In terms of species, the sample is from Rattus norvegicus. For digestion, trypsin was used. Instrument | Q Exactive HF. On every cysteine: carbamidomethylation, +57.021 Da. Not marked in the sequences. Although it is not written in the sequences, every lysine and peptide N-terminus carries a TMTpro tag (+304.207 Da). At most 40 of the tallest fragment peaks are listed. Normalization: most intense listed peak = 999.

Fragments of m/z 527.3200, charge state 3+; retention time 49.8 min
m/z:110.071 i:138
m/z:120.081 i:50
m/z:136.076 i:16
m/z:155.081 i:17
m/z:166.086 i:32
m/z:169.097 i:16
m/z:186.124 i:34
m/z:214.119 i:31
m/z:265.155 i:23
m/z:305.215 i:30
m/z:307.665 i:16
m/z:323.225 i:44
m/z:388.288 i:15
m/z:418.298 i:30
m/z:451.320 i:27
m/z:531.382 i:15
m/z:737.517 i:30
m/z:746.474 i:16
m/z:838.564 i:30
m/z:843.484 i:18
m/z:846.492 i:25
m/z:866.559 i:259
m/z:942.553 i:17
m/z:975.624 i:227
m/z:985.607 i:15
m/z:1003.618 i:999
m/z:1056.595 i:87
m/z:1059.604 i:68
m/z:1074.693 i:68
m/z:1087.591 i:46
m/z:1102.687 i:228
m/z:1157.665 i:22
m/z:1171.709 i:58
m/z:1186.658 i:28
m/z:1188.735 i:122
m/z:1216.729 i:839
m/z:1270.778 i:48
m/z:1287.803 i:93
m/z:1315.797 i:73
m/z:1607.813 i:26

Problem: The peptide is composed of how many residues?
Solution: 8 amino acid residues.

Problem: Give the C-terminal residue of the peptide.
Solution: Phenylalanine (F).

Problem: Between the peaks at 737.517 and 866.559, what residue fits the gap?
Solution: The residue mass of glutamate (E) is 129.043, which matches the gap of 129.042.

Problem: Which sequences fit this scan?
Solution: KEHVNVVF
Reliability: 99%

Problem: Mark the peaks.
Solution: 110.071 [H immonium] | 120.081 [F immonium] | 166.086 [y_1] | 186.124 [int. VN-CO] | 214.119 [int. VN] | 265.155 [y_2] | 305.215 [intact tag] | 737.517 [b_1] | 838.564 [a_2] | 866.559 [b_2] | 975.624 [a_3] | 985.607 [b_3-H2O] | 1003.618 [b_3] | 1074.693 [a_4] | 1102.687 [b_4] | 1188.735 [a_5] | 1216.729 [b_5] | 1287.803 [a_6] | 1315.797 [b_6]

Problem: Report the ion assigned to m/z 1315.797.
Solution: The peak at m/z 1315.797 is assigned to b_6, which represents the first 6 residues (KEHVNV), charge 1+.

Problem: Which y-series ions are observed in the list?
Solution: y1 and y2.